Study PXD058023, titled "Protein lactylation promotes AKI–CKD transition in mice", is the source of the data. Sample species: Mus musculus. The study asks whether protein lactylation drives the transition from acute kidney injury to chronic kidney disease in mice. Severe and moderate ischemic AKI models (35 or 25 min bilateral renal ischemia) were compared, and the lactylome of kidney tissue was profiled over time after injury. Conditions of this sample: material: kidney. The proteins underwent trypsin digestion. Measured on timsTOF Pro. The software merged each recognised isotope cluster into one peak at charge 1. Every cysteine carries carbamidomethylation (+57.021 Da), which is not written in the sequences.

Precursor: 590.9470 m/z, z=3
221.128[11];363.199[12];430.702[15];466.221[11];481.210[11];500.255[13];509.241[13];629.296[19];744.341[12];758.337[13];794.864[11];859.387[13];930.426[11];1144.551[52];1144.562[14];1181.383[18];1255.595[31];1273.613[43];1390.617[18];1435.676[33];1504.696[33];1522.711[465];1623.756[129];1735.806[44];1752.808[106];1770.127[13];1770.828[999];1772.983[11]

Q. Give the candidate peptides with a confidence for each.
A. FTSYQK(hib)ATEEHSTR
Reliability: good

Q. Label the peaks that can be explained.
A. 363.199 = y3, 500.255 = y4, 629.296 = y5, 758.337 = y6, 859.387 = y7, 930.426 = y8, 1144.562 = y9, 1435.676 = y11, 1522.711 = y12, 1623.756 = y13, 1255.595 = y10-17, 1504.696 = y12-18, 481.210 = b4-18, 1390.617 = b11-18, 221.128 = a2, 1770.828 = prec

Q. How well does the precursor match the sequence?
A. The expected m/z is 590.9480, making the error -1.6 ppm.

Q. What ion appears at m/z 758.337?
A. The peak at m/z 758.337 comes from y6, that is, the last 6 residues (EEHSTR), charge 1+.

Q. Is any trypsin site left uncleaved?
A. Missed cleavages: none.